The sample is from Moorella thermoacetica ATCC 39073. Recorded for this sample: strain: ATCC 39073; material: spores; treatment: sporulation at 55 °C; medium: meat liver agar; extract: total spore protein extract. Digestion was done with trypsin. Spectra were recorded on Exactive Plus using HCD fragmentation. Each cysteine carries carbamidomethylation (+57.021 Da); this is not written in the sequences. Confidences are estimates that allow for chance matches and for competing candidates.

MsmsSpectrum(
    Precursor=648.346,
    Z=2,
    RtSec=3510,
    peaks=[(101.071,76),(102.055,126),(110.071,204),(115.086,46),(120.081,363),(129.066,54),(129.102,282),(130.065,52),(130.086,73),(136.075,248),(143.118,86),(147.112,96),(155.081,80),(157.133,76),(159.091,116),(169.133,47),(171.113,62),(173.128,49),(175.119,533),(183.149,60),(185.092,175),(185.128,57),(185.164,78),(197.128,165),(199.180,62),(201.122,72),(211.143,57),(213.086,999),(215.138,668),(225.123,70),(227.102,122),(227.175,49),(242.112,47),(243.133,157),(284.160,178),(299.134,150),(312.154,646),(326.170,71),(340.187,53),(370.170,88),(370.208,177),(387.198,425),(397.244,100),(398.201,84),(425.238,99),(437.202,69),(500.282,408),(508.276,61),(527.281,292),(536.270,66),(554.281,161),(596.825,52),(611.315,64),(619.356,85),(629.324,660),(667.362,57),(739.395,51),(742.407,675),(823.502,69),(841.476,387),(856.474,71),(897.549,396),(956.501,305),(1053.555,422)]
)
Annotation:
- 175.119: y1
- 387.198: y3
- 500.282: y4
- 629.324: y5
- 742.407: y6
- 841.476: y7
- 956.501: y8
- 1053.555: y9
- 527.281: y9++
- 243.133: b2
- 340.187: b3
- 554.281: b5
- 667.362: b6
- 370.170: y3-NH3
- 611.315: y5-H2O
- 225.123: b2-H2O
- 437.202: b4-H2O
- 536.270: b5-H2O
- 102.055: a1
- 215.138: a2
- 183.149: internal-LP-CO
- 185.092: internal-PD-CO
- 211.143: internal-LP
- 213.086: internal-PD
- 312.154: internal-PDV
- 326.170: internal-LPD
- 425.238: internal-LPDV
Suggested sequence: ELPDVIEIPDR
Confidence in the match: 0.99
Modifications: none
Elemental formula: C57H94N14O20
Calculated mass: 1294.6769 Da
Explained intensity: 65%
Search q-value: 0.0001